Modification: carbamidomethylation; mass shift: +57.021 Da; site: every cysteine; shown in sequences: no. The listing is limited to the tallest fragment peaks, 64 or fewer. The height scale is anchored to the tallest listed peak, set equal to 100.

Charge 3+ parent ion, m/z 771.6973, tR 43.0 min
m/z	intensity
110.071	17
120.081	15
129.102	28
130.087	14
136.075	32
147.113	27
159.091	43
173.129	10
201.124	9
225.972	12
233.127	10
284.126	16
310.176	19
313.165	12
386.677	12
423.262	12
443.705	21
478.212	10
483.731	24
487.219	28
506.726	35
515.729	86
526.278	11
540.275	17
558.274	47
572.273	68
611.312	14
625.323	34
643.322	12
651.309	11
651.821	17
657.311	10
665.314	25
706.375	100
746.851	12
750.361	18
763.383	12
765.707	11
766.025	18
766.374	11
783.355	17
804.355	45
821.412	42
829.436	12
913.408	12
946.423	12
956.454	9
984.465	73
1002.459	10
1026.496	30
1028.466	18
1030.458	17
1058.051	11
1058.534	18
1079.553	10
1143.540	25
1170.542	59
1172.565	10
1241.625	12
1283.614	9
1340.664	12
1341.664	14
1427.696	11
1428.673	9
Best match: RPSFHM[+15.9949]NSGLWYDPADLYK
ID confidence: 0.99
Runners-up: n/a
Mods: oxidation on M6; Theoretical neutral mass: 2312.0684 Da; Explained intensity: 74%; Backbone bonds with an ion: 13 of 18; Precursor neutral mass: 2312.070 Da
Peak annotations:
110.071	17	imm(H)
120.081	15	imm(F)
129.102	28	y1-H2O
130.087	14	y1-NH3
136.075	32	imm(Y)
147.113	27	y1
159.091	43	imm(W)
173.129	10	?
201.124	9	?
225.972	12	?
233.127	10	?
284.126	16	int(DPA)
310.176	19	y2
313.165	12	b5^2
386.677	12	b6^2
423.262	12	y3
443.705	21	b7^2
478.212	10	b8-H2O^2
483.731	24	y8-H2O^2
487.219	28	b8^2
506.726	35	b9-H2O^2
515.729	86	b9^2
526.278	11	?
540.275	17	?
558.274	47	?
572.273	68	b10^2
611.312	14	?
625.323	34	b5
643.322	12	?
651.309	11	?
651.821	17	?
657.311	10	?
665.314	25	b11^2
706.375	100	y6
746.851	12	b12^2
750.361	18	prec-CH4SO^3
763.383	12	?
765.707	11	prec-H2O^3
766.025	18	prec-NH3^3
766.374	11	?
783.355	17	?
804.355	45	b13^2
821.412	42	y7
829.436	12	?
913.408	12	y15^2
946.423	12	?
956.454	9	?
984.465	73	y8
1002.459	10	b17^2
1026.496	30	?
1028.466	18	?
1030.458	17	b9
1058.051	11	?
1058.534	18	?
1079.553	10	?
1143.540	25	b10
1170.542	59	y9
1172.565	10	?
1241.625	12	?
1283.614	9	y10
1340.664	12	y11
1341.664	14	y11+i
1427.696	11	y12
1428.673	9	?

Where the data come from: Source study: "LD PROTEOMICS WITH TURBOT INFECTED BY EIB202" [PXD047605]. Source species: Scophthalmus maximus. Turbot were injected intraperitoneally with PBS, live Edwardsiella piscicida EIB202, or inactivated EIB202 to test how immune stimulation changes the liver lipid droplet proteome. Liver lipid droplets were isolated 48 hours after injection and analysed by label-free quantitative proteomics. Digestion enzyme: trypsin. The instrument was Q Exactive HF, and the fragmentation method was HCD.